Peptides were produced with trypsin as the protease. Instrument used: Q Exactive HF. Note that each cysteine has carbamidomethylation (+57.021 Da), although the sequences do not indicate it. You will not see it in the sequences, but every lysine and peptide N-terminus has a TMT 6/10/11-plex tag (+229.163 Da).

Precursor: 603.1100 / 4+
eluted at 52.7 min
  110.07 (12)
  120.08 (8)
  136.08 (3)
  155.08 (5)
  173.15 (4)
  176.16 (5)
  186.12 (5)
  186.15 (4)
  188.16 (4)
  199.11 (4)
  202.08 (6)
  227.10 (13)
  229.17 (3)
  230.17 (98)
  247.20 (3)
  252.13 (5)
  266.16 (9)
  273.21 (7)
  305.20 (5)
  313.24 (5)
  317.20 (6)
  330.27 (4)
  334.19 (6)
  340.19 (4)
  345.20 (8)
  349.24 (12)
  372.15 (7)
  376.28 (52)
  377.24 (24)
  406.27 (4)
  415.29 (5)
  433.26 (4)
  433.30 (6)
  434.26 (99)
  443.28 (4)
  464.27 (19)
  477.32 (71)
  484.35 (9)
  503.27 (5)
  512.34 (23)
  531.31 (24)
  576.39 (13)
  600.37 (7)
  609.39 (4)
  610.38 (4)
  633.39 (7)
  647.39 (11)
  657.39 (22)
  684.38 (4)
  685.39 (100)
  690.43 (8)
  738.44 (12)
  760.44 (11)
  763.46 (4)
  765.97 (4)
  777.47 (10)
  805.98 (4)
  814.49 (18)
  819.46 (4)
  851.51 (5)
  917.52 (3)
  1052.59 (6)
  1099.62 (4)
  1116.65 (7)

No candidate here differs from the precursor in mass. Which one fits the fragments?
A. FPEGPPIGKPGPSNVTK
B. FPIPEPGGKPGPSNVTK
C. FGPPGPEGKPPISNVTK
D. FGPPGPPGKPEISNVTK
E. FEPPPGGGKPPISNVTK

Result: D, FGPPGPPGKPEISNVTK. Matched b and y ions: 7 for A, 7 for B, 12 for C, 15 for D and 8 for E.

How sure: 99%
Peak identities: 120.08 [immonium F] | 155.08 [int(GP)] | 199.11 [int(PE-28)] | 202.08 [int(SN)] | 227.10 [int(PE)] | 230.17 [tag ion] | 252.13 [int(GPP)] | 340.19 [int(PEI)] | 349.24 [a1] | 376.28 [y1] | 377.24 [b1] | 406.27 [a2] | 415.29 [int(GK)] | 434.26 [b2] | 477.32 [y2] | 512.34 [int(PGK)] | 531.31 [b3] | 576.39 [y3] | 609.39 [int(PPGK)] | 647.39 [b9^2] | 657.39 [a5] | 685.39 [b5] | 690.43 [y4] | 738.44 [int(PGKPE)] | 760.44 [b11^2] | 763.46 [int(PGPPGK)] | 765.97 [y10^2] | 777.47 [y5] | 805.98 [y11-17^2] | 814.49 [y11^2] | 851.51 [int(PGKPEI)] | 917.52 [b14^2] | 1099.62 [y8-17] | 1116.65 [y8]